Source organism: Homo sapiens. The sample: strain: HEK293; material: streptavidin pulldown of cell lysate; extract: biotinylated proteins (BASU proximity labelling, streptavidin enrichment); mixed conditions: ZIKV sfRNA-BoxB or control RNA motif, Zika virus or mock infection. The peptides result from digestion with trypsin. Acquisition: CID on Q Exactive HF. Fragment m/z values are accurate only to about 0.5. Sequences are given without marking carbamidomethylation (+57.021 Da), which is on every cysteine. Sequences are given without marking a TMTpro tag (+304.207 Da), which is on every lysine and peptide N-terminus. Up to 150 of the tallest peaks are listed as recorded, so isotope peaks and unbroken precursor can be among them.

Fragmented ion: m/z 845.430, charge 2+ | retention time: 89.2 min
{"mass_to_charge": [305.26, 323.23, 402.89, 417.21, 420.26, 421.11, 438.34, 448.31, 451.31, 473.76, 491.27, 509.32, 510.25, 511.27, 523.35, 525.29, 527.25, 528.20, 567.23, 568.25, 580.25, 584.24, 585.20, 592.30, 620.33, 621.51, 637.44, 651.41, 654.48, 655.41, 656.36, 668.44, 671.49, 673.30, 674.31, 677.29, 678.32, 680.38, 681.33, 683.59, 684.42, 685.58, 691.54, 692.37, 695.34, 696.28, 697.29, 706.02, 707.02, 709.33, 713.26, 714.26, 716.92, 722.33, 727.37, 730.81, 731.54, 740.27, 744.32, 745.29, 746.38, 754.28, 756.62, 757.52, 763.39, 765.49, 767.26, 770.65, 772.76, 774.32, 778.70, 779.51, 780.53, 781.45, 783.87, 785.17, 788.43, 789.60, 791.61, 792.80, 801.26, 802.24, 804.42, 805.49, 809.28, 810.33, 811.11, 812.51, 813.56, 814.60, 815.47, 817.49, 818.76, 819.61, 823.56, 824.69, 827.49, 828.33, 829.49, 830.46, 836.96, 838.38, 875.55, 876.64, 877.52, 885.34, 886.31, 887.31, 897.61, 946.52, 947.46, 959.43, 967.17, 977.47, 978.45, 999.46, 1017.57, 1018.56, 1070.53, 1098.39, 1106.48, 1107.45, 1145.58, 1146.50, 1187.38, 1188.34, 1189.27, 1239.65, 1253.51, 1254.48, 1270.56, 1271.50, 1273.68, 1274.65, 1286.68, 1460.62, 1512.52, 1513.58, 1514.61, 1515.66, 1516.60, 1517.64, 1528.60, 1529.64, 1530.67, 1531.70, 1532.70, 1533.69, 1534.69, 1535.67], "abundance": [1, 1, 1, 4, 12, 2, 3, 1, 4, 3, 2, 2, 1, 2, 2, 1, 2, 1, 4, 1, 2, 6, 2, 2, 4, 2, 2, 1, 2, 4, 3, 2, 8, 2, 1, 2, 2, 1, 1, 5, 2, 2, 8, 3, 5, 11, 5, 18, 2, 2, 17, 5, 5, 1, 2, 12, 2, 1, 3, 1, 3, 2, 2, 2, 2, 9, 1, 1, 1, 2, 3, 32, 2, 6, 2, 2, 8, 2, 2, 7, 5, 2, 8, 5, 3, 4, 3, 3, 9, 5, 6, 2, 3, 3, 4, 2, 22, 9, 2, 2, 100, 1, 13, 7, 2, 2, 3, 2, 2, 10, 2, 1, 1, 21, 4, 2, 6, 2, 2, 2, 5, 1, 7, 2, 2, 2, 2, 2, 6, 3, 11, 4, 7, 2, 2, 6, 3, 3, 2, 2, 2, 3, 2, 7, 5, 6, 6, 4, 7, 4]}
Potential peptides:
1) DAEALAAAQQHFN, confident
Modified residues: only the fixed ones; Monoisotopic mass: 1688.8443 Da; Backbone bonds with an ion: 10 of 12; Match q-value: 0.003; Order not shown by the fragments: A2-E3, A4-L5
Labelled peaks:
- 417.21: y3
- 744.32: y6
- 815.47: y7
- 1270.56: y12
- 420.26: b1
- 620.33: b3
- 804.42: b5
- 875.55: b6
- 946.52: b7
- 1017.57: b8
- 1145.58: b9
- 1273.68: b10
- 706.02: b11^2
- 779.51: b12^2
- 727.37: y6-17
- 421.11: b1 iso1
- 621.51: b3 iso1
- 745.29: y6 iso1
- 805.49: b5 iso1
- 876.64: b6 iso1
- 947.46: b7 iso1
- 1018.56: b8 iso1
- 1146.50: b9 iso1
- 1271.50: y12 iso1
- 1274.65: b10 iso1